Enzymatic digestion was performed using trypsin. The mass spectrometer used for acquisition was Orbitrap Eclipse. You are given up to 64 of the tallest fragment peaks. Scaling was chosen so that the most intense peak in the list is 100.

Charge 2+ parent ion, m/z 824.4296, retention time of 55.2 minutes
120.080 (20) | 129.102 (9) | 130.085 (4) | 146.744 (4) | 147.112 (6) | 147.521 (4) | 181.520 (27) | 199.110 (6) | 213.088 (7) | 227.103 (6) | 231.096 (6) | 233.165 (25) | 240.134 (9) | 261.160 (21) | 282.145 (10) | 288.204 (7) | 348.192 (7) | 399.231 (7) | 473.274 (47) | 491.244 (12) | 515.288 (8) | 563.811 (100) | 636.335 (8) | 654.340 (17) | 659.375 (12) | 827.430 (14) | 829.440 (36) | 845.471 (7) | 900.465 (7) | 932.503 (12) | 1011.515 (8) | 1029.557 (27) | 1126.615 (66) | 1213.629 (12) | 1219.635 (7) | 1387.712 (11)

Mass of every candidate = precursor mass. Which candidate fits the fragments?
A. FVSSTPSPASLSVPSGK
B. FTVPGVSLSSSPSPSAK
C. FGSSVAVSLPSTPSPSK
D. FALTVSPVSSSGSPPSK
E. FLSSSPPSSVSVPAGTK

E, which is FLSSSPPSSVSVPAGTK. Matches among the b and y ions: 6 for A, 2 for B, 2 for C, 2 for D and 13 for E.

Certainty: highly likely, 90%
Ion assignments: 120.080 [F immonium]; 129.102 [y1-H2O]; 130.085 [y1-NH3]; 147.112 [y1]; 233.165 [a2]; 261.160 [b2]; 282.145 [int SPP]; 348.192 [b3]; 473.274 [y5]; 515.288 [y11 2+]; 563.811 [y12 2+]; 659.375 [y7]; 845.471 [y9]; 932.503 [y10]; 1029.557 [y11]; 1126.615 [y12]; 1213.629 [y13]; 1387.712 [y15]